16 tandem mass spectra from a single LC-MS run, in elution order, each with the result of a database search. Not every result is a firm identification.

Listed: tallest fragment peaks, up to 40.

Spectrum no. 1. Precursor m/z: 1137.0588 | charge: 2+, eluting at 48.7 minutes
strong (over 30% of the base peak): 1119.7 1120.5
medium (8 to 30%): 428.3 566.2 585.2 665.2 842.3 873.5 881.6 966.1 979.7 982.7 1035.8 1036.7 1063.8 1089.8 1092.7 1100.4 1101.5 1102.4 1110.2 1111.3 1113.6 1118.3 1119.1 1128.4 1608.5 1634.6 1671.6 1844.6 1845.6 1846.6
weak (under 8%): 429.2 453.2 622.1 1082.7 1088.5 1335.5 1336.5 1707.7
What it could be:
1. SDLHIVSNASC(cam)TTNC(cam)LAPLAK selected as M+1 (confidence 0.80)
2. SDLHIVSN(deam)ASC(cam)TTNC(cam)LAPLAK (confidence 0.05)
3. other (confidence 0.15)
A deamidated peptide is hard to tell from a heavier isotope of the unmodified one.
Observed mass: 2272.103 Da (M+1 peak)
Peaks accounted for (top candidate): 428.3 y4, 453.2 b4, 566.2 b5, 665.2 b6, 1035.8 y19^2, 1063.8 b20^2, 1088.5 y10, 1128.4 prec-NH3^2, 1335.5 y12, 1336.5 y12+i, 1844.6 b17

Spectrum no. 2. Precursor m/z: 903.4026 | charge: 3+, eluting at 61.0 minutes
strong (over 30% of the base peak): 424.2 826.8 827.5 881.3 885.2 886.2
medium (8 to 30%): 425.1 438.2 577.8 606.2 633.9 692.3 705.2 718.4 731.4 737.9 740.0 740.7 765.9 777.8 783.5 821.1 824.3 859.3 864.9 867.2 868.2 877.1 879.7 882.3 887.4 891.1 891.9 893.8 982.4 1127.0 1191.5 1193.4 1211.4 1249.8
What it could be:
1. VIPGFM(ox)C(cam)QGGDFTAGN(deam)GTGGESIYGAK (confidence 0.85)
2. other (confidence 0.15)
Elemental formula: C116H174N30O41S2; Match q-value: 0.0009; Observed mass: 2707.186 Da; Order taken from the database: V1-C7, Q8-D11, T13-A14, N16-G17, G20-I23, Y24-K27
Peaks accounted for: 438.2 y4, 577.8 y12^2, 606.2 y13^2, 692.3 y15^2, 765.9 y16^2, 777.8 b15^2, 821.1 b7, 824.3 y8, 826.8 b16-H2O^2 or b16-NH3^2, 881.3 y9, 882.3 y9+i, 982.4 y10, 1127.0 b23-H2O^2, 1211.4 y13

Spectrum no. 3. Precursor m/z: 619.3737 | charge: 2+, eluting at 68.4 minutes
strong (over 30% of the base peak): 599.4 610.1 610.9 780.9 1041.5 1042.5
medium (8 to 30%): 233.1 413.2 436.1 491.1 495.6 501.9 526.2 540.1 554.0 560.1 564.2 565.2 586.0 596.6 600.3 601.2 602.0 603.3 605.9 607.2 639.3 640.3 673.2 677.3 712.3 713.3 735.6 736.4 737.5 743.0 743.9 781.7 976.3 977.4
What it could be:
1. PVTDLIPLIEK (confidence 0.99)
Elemental formula: C58H100N12O17; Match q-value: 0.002; Observed mass: 1236.733 Da; Order taken from the database: P1-V2, T3-D4, L8-K11
Peaks accounted for: 413.2 b4, 526.2 b5, 599.4 y5, 600.3 y5+i, 610.1 prec-H2O^2, 639.3 b6, 712.3 y6, 736.4 b7, 737.5 b7+i, 1041.5 y9, 1042.5 y9+i

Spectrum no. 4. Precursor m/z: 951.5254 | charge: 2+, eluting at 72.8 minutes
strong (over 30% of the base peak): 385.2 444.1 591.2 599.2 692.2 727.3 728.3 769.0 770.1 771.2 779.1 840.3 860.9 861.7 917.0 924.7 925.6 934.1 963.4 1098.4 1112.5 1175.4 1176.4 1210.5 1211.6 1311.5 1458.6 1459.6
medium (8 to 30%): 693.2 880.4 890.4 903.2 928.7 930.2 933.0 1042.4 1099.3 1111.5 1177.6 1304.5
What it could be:
1. VETGVLKPGMVVTFGPTGL (confidence 0.45)
2. VETGVIKPGMVVTFGPTGL (confidence 0.45)
Leucine and isoleucine cannot be told apart here.
Observed mass: 1901.036 Da
Peaks accounted for (top candidate): 444.1 y5, 591.2 y6, 599.2 b6, 692.2 y7, 693.2 y7+i, 727.3 b7, 890.4 y9, 1111.5 b11, 1175.4 y12, 1176.4 y12+i, 1210.5 b12, 1311.5 b13, 1458.6 b14, 1459.6 b14+i

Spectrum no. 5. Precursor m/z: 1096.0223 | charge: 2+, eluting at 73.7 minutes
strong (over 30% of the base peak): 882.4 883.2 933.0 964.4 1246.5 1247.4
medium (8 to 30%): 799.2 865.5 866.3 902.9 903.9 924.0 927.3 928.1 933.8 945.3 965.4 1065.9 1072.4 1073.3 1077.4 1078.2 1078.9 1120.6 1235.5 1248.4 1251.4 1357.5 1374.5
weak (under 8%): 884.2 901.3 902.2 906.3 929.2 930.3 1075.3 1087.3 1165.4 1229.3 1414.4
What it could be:
1. YYTPEYQPQDTDILAAFR (confidence 0.90)
Elemental formula: C101H143N23O32; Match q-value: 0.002; Observed mass: 2190.030 Da; Order taken from the database: P4-Y6, P8-D10, T11-R18
Peaks accounted for: 799.2 b6-H2O, 882.4 y15^2, 906.3 y8, 927.3 b7-H2O, 933.0 y16^2, 945.3 b7, 1246.5 y11, 1247.4 y11+i, 1357.5 y12-NH3, 1374.5 y12

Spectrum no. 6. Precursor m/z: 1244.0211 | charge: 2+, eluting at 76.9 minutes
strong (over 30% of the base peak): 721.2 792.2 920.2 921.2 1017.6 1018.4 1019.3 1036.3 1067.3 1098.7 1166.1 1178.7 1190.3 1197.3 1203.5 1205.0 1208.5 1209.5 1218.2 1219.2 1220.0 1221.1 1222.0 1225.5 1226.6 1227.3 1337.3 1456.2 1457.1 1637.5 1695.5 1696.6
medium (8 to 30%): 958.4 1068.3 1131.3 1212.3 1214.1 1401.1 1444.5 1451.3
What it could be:
1. DLVDIMYGEN(deam)GPDFGAASDGDGDR (confidence 0.70)
2. other (confidence 0.30)
Observed mass: 2486.028 Da
Peaks accounted for: 721.2 y7, 792.2 y8, 920.2 y10, 1036.3 b9, 1067.3 y11, 1068.3 y11+i, 1190.3 b11-H2O, 1208.5 b11, 1209.5 b11+i, 1451.3 y15, 1637.5 y17, 1695.5 b16, 1696.6 b16+i

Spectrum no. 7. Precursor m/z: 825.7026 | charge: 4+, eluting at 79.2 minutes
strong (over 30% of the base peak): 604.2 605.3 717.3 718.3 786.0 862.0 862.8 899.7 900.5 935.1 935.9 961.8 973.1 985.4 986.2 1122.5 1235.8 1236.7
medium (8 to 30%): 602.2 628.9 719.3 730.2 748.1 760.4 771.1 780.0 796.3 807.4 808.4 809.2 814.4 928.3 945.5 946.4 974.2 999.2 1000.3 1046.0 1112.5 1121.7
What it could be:
1. ELAAKPDVDGFLVGGASLKPEFIDIIN(deam)AATVK (confidence 0.75)
2. other (confidence 0.25)
Observed mass: 3298.781 Da
Peaks accounted for: 604.2 y6, 605.3 y6+i, 628.9 b12^2, 717.3 y7, 718.3 y7+i, 748.1 b22^3, 771.1 b16^2, 786.0 b23^3, 796.3 a8, 807.4 b8-NH3, 814.4 b17^2, 862.0 b25^3 or b18-H2O^2, 899.7 b26^3, 935.1 b19^2, 945.5 y9, 946.4 y9+i, 961.8 b28^3, 973.1 y19^2, 985.4 b29^3, 1112.5 b22-H2O^2, 1121.7 b22^2, 1235.8 b24^2

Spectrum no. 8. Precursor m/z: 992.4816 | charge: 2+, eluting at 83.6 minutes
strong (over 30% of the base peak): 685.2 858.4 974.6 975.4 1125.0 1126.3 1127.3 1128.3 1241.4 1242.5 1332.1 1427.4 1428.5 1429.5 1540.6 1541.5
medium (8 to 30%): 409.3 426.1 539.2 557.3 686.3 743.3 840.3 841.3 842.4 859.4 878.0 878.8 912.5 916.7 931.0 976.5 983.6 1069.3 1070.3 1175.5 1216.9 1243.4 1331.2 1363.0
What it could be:
1. TQTIIWN(deam)GPMGVFEFDK (confidence 0.98)
Elemental formula: C92H134N20O27S; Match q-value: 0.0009; Observed mass: 1982.949 Da; Order taken from the database: T1-Q2, T3-I4, P9-V12, F13-K17
Peaks accounted for: 426.1 b4-H2O, 539.2 b5-H2O, 557.3 b5, 685.2 y5, 743.3 b6, 840.3 b7-H2O, 841.3 y7 or b7-NH3, 858.4 b7, 859.4 b7+i, 878.0 y15^2, 983.6 prec-H2O^2, 1069.3 y9, 1126.3 y10, 1127.3 y10+i, 1241.4 y11, 1427.4 y12, 1428.5 b13-H2O, 1429.5 b13-H2O+i, 1540.6 y13, 1541.5 y13+i

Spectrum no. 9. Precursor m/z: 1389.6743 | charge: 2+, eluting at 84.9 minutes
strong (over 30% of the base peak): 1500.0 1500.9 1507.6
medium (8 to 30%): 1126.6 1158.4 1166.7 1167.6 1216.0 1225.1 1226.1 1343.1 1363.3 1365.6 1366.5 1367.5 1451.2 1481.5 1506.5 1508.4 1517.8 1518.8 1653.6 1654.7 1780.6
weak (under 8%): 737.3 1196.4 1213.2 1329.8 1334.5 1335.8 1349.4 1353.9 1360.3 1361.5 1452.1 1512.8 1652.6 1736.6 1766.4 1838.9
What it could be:
1. ELDGIQVELQATDPTEMGLDVFNSR selected as M+1 (confidence 0.80)
2. other (confidence 0.20)
Observed mass: 2777.334 Da (M+1 peak)
Peaks accounted for: 1196.4 b11, 1365.6 y12, 1366.5 y12+i, 1652.6 y15, 1780.6 y16

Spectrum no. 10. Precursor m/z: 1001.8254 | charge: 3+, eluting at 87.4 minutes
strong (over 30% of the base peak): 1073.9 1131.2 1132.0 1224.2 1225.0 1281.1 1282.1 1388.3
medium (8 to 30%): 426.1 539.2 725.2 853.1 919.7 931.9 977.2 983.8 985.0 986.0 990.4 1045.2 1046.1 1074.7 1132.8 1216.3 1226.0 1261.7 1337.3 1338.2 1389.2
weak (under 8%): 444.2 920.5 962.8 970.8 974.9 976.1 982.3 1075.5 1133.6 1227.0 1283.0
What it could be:
1. TQTIIWN(deam)GPMGVFEFDKFAMGTEAIAK (confidence 0.55)
2. other (confidence 0.45)
Observed mass: 3002.454 Da
Peaks accounted for: 426.1 b4-H2O, 444.2 b4, 539.2 b5-H2O, 853.1 y15^2 or b15-H2O^2, 919.7 b16^2 or y25-H2O^3, 983.8 b17^2, 1045.2 y19^2, 1073.9 y20^2, 1131.2 y21^2, 1224.2 y22^2, 1281.1 y23^2, 1337.3 b24^2 or y24^2

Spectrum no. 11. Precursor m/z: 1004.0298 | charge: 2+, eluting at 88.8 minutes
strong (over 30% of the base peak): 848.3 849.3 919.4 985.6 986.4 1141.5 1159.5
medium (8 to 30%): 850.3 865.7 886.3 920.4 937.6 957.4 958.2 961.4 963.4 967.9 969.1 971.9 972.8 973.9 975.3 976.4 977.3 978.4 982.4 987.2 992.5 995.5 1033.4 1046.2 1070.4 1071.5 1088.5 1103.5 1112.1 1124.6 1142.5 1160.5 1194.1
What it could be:
1. TTLTAALTMALAPFGN(deam)STPK (confidence 0.35)
2. other (confidence 0.65)
Observed mass: 2006.045 Da
Peaks accounted for: 848.3 y8, 849.3 y8+i, 886.3 b9-H2O, 919.4 y9, 920.4 y9+i, 1088.5 b11, 1103.5 y11, 1159.5 b12, 1160.5 b12+i

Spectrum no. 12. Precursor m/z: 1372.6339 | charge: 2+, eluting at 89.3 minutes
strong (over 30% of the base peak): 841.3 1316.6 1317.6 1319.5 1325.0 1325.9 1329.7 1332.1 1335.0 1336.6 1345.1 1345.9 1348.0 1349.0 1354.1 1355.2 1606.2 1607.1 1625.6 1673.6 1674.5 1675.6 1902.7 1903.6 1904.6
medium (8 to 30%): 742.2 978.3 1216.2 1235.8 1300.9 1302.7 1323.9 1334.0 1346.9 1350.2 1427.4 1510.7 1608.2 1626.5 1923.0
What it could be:
1. DDVELVAVNDPFITTDYM(ox)TYMFK selected as M+1 (confidence 0.35)
2. DDVELVAVNDPFITTDYMTYM(ox)FK selected as M+1 (confidence 0.25)
3. other (confidence 0.40)
The doubt is over which residue is modified.
Observed mass: 2743.253 Da (M+1 peak)
Peaks accounted for (top candidate): 742.2 b7, 841.3 b8, 1316.6 y10, 1317.6 y10+i, 1427.4 b13, 1510.7 b14-H2O, 1673.6 y13, 1674.5 y13+i, 1902.7 y15

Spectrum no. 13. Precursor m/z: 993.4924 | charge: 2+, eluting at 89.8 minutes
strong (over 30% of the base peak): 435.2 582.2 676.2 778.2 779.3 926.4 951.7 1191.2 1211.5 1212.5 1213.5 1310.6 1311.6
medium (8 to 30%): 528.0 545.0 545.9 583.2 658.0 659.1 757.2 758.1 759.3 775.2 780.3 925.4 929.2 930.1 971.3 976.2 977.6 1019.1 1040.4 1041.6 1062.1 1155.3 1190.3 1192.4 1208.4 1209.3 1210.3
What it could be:
1. EGNFDIVGNN(deam)FPVFFIR (confidence 0.99)
Elemental formula: C94H132N22O26; Observed mass: 1984.970 Da; Order taken from the database: E1-I6, G8-N9, P12-V13, F15-R17
Peaks accounted for: 435.2 y3, 545.0 b5-H2O, 582.2 y4, 583.2 y4+i, 659.1 b6-NH3, 676.2 b6, 757.2 b7-H2O, 758.1 b7-NH3, 775.2 b7, 778.2 y6, 925.4 y7, 929.2 y16^2 or b9-NH3, 1040.4 y8, 1208.4 b11, 1209.3 b11+i, 1211.5 y10, 1212.5 y10+i, 1310.6 y11, 1311.6 y11+i

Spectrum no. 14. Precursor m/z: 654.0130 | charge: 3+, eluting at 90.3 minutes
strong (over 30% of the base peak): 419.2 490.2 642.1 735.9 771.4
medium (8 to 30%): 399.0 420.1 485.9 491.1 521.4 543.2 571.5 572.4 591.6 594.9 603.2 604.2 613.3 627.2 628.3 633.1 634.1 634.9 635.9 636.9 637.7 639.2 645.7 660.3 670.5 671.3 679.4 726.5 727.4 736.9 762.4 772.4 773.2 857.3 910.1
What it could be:
1. DPN(deam)ATIIMLATGTGIAPFR (confidence 0.85)
2. other (confidence 0.15)
Elemental formula: C87H142N22O27S; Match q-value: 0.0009; Observed mass: 1959.017 Da; Order taken from the database: D1-A4, T5-I6, I7-M8, T11-T13, P17-R19
Peaks accounted for: 399.0 b4, 419.2 y3, 420.1 y3+i, 485.9 b9^2, 490.2 y4, 491.1 y4+i, 521.4 b10^2, 603.2 y5, 613.3 b6, 642.1 b13-H2O^2 or y6-H2O, 660.3 y6, 679.4 b14^2, 735.9 b15^2, 771.4 b16^2, 857.3 b8

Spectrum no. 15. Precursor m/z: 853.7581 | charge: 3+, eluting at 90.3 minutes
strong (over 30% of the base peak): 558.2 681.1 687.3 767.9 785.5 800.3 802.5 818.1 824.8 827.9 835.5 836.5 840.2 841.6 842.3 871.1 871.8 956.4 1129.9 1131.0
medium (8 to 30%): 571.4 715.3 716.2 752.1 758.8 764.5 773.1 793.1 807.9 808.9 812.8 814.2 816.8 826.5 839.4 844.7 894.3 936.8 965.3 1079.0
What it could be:
1. YSGVTYADLFQLASATAIEEAGGPK (confidence 0.45)
2. YSGISYADLFQLASATAIEEAGGPK (confidence 0.15)
3. other (confidence 0.40)
More than one peptide fits the precursor and some of the fragments.
Observed mass: 2558.252 Da
Peaks accounted for (top candidate): 558.2 y6, 687.3 y7, 715.3 b13^2, 758.8 b14^2, 785.5 b15-H2O^2, 800.3 y8, 839.4 b8-H2O, 844.7 b16^2, 936.8 b18^2, 1129.9 b22^2

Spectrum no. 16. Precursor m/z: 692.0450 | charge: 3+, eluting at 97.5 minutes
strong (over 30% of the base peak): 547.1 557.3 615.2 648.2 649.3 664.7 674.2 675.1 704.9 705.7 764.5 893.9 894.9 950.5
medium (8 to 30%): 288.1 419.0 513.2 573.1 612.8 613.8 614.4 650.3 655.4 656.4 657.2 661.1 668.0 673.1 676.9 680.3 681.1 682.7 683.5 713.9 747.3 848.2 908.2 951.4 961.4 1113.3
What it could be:
1. LQN(deam)GVTATDLVLTVTQMLR (confidence 0.85)
2. LQ(deam)NGVTATDLVLTVTQMLR (confidence 0.05)
The doubt is over which residue is modified.
Elemental formula: C89H156N24O30S; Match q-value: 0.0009; Observed mass: 2073.113 Da; Order taken from the database: L1-V5, T6-V11
Peaks accounted for (top candidate): 288.1 y2, 419.0 y3, 513.2 b5, 547.1 y4, 557.3 b11^2, 613.8 b12^2, 648.2 y5, 649.3 y5+i, 655.4 b13-H2O^2, 664.7 b13^2, 704.9 b14-H2O^2, 713.9 b14^2, 747.3 y6, 764.5 b15^2, 848.2 y7, 893.9 b17^2, 950.5 b18^2, 961.4 y8, 1113.3 b11

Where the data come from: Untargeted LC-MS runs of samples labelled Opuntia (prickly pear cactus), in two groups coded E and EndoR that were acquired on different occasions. Peptides were generated by digestion with trypsin. Fragmentation method: CID. MS2 resolution: low (0.5 m/z tolerance).